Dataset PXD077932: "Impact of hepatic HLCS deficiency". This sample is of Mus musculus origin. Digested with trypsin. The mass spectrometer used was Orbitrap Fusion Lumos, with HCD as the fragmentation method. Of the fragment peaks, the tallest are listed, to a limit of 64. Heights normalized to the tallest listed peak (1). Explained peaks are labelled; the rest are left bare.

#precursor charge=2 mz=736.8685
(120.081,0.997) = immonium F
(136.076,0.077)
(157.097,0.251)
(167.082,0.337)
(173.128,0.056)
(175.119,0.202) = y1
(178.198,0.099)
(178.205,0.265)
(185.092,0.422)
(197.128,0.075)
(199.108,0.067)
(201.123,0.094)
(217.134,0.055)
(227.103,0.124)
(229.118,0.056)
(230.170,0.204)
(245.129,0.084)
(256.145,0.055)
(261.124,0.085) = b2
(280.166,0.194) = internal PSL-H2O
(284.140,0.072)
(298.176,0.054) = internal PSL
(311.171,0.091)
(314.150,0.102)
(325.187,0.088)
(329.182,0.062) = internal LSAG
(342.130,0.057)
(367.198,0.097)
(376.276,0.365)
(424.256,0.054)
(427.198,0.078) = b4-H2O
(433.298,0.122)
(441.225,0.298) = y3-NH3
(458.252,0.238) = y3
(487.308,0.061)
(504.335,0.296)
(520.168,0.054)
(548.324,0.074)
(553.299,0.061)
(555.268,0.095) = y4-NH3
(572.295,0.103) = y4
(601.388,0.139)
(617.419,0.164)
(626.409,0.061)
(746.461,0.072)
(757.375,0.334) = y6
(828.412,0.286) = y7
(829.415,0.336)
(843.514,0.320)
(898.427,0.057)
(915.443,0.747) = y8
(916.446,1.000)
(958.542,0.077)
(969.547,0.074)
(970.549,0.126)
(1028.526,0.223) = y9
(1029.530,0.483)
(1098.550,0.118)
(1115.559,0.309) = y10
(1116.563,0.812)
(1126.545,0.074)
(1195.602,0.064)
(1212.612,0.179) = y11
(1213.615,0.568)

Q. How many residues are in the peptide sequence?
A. Number of residues: 13.

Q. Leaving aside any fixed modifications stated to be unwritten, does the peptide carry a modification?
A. Yes, it carries acetylation on the N-terminus.

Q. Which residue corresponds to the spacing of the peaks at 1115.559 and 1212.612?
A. The gap is 97.053, which matches proline (P), residue mass 97.053.

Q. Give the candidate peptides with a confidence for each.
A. [Acetyl]-AFPSLSAGQNPWR, 99%

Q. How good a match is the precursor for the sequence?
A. Calc. m/z 736.8677, error +1.1 ppm.

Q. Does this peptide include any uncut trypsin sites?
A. No.

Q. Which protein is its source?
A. Kynurenine formamidase (Afmid, Q8K4H1), residues 2 to 14.

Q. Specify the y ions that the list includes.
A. y1, y3, y4, y6, y7, y8, y9, y10 and y11.